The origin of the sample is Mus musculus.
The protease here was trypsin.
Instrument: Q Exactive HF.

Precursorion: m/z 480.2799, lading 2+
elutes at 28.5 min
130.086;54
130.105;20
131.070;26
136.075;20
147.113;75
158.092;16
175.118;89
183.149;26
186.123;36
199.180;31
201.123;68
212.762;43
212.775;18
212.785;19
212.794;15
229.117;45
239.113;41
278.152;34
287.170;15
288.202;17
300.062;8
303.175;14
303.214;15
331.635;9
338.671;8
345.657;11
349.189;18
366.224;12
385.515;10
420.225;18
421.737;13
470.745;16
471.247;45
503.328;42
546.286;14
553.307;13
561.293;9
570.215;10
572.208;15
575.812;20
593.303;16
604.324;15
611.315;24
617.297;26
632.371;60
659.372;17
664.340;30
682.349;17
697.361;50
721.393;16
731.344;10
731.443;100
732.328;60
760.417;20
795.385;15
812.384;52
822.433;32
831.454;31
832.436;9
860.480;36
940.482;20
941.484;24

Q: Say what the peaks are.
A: {"y1": 175.12, "y2": 303.21, "y4": 503.33, "y5": 632.37, "y6": 731.44, "y6(2+)": 366.22, "y7": 860.48, "b2": 229.12, "y1-NH3": 158.09, "y7-H2O(2+)": 421.74, "a2": 201.12}

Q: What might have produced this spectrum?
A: VEVESLKR
Assignment confidence: almost certain
Not ruled out: none found
Probably co-isolated: HTSTLAAMK, 2+, precursor 480.25. Ions: y1 147.11, b2 239.11, y2 278.15, y3 349.19, y4 420.23, b6 611.32, b7 682.35, y7 721.39, y8 822.43